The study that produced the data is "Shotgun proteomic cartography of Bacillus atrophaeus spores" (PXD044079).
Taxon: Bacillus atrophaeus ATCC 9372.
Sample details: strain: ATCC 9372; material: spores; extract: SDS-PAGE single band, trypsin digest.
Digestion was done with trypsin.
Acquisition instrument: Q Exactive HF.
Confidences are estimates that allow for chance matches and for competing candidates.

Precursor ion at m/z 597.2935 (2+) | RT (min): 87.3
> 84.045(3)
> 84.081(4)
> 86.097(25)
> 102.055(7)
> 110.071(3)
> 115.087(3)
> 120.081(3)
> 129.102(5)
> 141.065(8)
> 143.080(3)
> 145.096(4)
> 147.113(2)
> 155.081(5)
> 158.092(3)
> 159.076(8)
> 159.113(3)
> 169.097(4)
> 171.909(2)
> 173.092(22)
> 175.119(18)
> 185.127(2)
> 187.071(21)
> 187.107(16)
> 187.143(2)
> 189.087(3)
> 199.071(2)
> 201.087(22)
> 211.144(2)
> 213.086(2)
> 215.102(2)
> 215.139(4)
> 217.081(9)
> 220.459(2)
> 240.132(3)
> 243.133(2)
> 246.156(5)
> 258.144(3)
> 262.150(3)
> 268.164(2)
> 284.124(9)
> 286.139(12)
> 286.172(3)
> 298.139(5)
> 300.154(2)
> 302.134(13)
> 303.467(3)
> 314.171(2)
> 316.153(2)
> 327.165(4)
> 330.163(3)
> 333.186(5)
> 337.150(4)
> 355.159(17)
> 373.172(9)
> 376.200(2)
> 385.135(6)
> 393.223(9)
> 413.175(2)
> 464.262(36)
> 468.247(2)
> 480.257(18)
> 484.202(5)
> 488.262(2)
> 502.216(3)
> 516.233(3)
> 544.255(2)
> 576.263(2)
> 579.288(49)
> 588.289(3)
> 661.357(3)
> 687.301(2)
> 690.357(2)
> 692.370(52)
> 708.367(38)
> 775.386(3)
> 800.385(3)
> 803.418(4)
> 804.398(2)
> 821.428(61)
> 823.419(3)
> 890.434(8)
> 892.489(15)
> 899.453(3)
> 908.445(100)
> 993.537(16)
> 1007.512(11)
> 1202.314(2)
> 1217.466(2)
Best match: ADVSELDAFAR (prob. 99%)
Formula: C51H80N14O19; Calculated mass: 1192.5724 Da; Matched intensity: 57%; Cleavages seen: 9 of 10; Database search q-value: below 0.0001; Protein's organism: Bacillus atrophaeus; Order taken from the database: A1-D2
Labelled peaks: 84.05 immonium E-H2O, 86.10 immonium L/I, 102.06 immonium E, 120.08 immonium F, 158.09 y1-NH3, 159.08 a2, 159.11 VS-CO internal, 169.10 VS-H2O internal, 175.12 y1, 187.07 b2, 187.11 VS internal, 189.09 SE-CO internal, 199.07 SE-H2O internal, 215.10 DV internal, 215.14 EL-CO internal, 217.08 SE internal, 243.13 EL internal, 246.16 y2, 258.14 a3, 286.14 b3, 300.15 LDA internal, 330.16 SEL internal, 355.16 b4-H2O, 373.17 b4, 376.20 y3-NH3, 393.22 y3, 464.26 y4, 484.20 b5-H2O, 502.22 b5, 579.29 y5, 588.29 p-H2O 2+, 692.37 y6, 890.43 y8-H2O, 908.45 y8, 1007.51 y9
Likely interfering peptide: AETALEVFASR, 2+, precursor 597.31. Ions: 201.09 b2, 262.15 y2, 302.13 b3, 333.19 y3, 480.26 y4, 708.37 y6, 892.49 y8, 993.54 y9